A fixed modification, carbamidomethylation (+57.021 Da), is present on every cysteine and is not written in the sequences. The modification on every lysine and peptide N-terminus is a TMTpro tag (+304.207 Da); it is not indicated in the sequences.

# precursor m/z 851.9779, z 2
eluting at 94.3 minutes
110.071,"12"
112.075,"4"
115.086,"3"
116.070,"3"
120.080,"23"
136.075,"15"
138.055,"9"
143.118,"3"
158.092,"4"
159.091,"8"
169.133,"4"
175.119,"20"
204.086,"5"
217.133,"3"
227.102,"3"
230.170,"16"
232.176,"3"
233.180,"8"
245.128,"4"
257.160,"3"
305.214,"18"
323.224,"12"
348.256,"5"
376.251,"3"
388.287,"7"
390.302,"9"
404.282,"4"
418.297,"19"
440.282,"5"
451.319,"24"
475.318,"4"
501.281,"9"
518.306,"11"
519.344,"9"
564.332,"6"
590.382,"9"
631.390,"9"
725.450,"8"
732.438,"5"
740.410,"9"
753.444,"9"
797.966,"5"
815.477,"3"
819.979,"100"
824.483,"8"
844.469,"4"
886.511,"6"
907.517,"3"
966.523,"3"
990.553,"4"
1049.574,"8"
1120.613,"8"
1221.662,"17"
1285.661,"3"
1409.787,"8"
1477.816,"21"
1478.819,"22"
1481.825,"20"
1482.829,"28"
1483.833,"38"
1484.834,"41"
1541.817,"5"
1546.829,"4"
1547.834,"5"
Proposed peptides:
* LTAYAM[+15.9949]TIPFVR | high, 99%
PTMs: oxidation on M6; Calculated monoisotopic mass: 1701.9449 Da; Explained intensity: 48%; Backbone bonds with an ion: 9 of 11; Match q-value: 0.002; From protein: Trifunctional enzyme subunit alpha, mitochondrial (HADHA, P40939); Location: 268-279; Protein's organism: Homo sapiens
Fragment matches: 175.119 [y1], 518.306 [y4], 631.390 [y5], 732.438 [y6], 1285.661 [y11], 418.297 [b1], 519.344 [b2], 590.382 [b3], 753.444 [b4], 824.483 [b5], 158.092 [y1-NH3], 257.160 [y2-NH3], 501.281 [y4-NH3], 815.477 [y7-CH4SO], 886.511 [y8-CH4SO], 1049.574 [y9-CH4SO], 1120.613 [y10-CH4SO], 1221.662 [y11-CH4SO], 907.517 [b6-CH4SO], 390.302 [a1], 725.450 [a4], 819.979 [precursor-CH4SO 2+], 120.080 [imm F], 136.075 [imm Y], 305.214 [cleaved tag]

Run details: Taxon: Homo sapiens. Digest: trypsin. Acquisition: HCD on Orbitrap Exploris 480.